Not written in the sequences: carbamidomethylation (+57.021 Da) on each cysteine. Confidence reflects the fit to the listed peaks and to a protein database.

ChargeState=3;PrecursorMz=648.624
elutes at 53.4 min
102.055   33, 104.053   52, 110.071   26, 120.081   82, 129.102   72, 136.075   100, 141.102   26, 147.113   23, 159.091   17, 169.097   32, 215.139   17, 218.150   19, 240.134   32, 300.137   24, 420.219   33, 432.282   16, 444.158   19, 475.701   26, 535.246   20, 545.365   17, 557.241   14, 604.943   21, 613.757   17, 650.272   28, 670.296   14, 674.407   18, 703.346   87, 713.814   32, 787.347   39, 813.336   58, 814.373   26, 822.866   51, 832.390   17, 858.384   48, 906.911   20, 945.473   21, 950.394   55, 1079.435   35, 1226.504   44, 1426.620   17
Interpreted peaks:
102.055 → E immonium
104.053 → M immonium
110.071 → H immonium
120.081 → F immonium
136.075 → Y immonium
141.102 → internal PA-CO
169.097 → internal PA
240.134 → internal PAA
300.137 → b3
420.219 → y4
475.701 → y8 2+
535.246 → y5
604.943 → y16 3+
613.757 → y10 2+
650.272 → y6
670.296 → y11 2+
713.814 → y12 2+
787.347 → y13 2+
813.336 → y7
822.866 → y14 2+
858.384 → y15 2+
906.911 → y16 2+
950.394 → y8
1079.435 → y9
1226.504 → y10
1426.620 → y12
ID: MPAAFSLFEHYDDSSAR
Probability correct: 99%
Other candidates: -
Modifications: none
Elemental formula: C86H122N22O28S
Calculated mass: 1942.8520 Da
Intensity explained: 72%
Protein match: Cardiomyopathy-associated protein 5 (CMYA5, Q8N3K9)
Protein positions: 3678-3694
Taxon: Homo sapiens
Measured neutral mass: 1942.850 Da
Residues whose order the peaks leave open: S14-R17

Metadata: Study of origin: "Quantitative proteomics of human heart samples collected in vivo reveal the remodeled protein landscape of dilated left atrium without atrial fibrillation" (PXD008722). Species: Homo sapiens. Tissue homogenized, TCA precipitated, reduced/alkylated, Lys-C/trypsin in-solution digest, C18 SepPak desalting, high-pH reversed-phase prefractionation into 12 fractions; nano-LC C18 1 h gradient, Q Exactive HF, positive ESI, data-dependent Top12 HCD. Conditions of this sample: material: right atrium biopsy; clinical group: mitral valve regurgitation; fraction: 1. Digest: trypsin. Tandem mass spectra were obtained by HCD.